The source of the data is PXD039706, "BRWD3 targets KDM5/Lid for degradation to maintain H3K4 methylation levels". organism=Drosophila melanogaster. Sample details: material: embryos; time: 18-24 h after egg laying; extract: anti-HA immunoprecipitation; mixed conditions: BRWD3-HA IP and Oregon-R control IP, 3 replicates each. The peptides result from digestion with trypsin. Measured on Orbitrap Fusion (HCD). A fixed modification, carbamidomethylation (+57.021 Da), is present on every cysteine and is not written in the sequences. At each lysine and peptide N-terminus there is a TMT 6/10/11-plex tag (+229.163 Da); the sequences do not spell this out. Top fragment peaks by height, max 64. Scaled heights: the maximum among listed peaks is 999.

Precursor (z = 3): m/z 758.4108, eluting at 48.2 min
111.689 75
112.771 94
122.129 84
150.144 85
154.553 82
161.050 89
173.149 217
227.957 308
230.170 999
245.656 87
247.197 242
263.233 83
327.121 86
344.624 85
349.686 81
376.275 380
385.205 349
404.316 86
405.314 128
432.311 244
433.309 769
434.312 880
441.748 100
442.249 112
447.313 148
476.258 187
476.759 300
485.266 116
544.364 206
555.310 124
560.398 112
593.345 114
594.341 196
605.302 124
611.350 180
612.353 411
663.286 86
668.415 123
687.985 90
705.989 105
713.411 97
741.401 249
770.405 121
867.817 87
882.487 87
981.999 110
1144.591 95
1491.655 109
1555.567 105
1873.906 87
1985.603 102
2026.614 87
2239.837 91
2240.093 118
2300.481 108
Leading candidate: TSHVDLSVSTTNGNSPAK (high)
Modified residues: only the fixed ones; Chemical formula: C90[13C]8H163N25[15N]2O34; Error: +1.8 ppm; Intensity explained: 28%; From protein: Zinc finger protein indra (indra, Q8IRH5)
Ions assigned: tag ion 230.17, y1 376.28, b5^2+ 385.21, b6^2+ 441.75, b6^2+ M+1 442.25, y2 447.31, b7-H2O^2+ 476.26, b7^2+ 485.27, y3 544.36, b3 555.31, b6 882.49